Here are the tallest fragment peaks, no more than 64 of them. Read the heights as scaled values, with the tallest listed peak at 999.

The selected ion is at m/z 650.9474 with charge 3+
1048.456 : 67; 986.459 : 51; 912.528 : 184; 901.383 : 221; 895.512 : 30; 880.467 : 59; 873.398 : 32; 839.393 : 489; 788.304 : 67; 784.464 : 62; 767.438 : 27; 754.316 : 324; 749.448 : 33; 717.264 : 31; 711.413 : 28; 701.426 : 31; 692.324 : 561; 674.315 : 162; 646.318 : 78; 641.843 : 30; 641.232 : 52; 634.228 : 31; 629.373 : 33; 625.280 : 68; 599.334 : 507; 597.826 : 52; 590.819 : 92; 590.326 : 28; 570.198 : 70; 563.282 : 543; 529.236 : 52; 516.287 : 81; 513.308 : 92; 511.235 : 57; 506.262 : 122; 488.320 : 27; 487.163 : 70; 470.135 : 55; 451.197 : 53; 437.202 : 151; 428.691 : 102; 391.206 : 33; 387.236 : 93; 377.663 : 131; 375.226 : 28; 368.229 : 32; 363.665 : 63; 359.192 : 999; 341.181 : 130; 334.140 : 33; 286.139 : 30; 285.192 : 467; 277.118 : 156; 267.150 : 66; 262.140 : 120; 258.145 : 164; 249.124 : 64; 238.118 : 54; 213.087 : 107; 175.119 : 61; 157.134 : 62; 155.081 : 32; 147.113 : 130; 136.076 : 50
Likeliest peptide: [Acetyl]-HPEDSENNFFEGFPSR [probable, 90%]
PTMs: acetylation on the N-terminus
Precursor error: +1.2 ppm
Bond coverage: 7 of 15
Taxon: Homo sapiens
Observed mass: 1949.820 Da
Stretches of unproven order: H1-N8, P14-S15
Peaks accounted for: 175.119 y1 | 359.192 y3 | 506.262 y4 | 563.282 y5 | 674.315 y6-H2O | 692.324 y6 | 788.304 b13-NH3²⁺ | 839.393 y7 | 986.459 y8

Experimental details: Sample origin: Homo sapiens. The experiment used HCD for fragmentation.